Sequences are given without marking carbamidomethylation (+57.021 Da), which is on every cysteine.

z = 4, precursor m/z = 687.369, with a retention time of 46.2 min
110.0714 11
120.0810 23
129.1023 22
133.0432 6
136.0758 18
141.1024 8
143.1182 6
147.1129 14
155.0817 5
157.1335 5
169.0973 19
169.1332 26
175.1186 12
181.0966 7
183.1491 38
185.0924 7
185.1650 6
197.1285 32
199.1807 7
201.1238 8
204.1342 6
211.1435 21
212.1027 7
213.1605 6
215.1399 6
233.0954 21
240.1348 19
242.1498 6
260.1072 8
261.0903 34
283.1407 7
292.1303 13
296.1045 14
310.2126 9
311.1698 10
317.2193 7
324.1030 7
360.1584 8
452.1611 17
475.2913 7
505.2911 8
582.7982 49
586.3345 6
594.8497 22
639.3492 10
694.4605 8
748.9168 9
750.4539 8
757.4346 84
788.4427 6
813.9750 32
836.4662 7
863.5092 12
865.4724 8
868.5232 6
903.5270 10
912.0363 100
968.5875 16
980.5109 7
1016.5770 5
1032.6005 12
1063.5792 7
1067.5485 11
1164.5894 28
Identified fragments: 175.1186 -> y1 +R, 836.4662 -> y7, 1032.6005 -> y9 +PV, 594.8497 -> y10++ +R, 757.4346 -> y13++ +PLD, 505.2911 -> y13+++, 813.9750 -> y14++ +L, 863.5092 -> y15++ +V, 912.0363 -> y16++ +P, 261.0903 -> b2 +ME, 360.1584 -> b3 +V, 586.3345 -> y10-NH3++, 748.9168 -> y13-NH3++, 903.5270 -> y16-NH3++, 233.0954 -> a2, 169.1332 -> int PV-CO, 183.1491 -> int LP-CO, 185.1650 -> int VL-CO, 197.1285 -> int PV, 201.1238 -> int LS, 211.1435 -> int LP, 213.1605 -> int VL, 242.1498 -> int QL, 260.1072 -> int VC, 292.1303 -> int YQ, 296.1045 -> int CY-CO, 310.2126 -> int LPV, 324.1030 -> int CY, 452.1611 -> int CYQ, 110.0714 -> imm H, 133.0432 -> imm C(cam), 136.0758 -> imm Y
Rank 1: MEVCYQLPVLPLDRPVPQHVLSR (very strong)
PTMs: only the fixed ones
Molecular formula: C123H200N34O33S2
Explained intensity: 63%
Stretches of unproven order: M1-E2, C4-L7, P11-D13, P15-V16, P17-S22

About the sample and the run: The sample: run type: standard. Fragmented using HCD. The peptides are synthetic standards.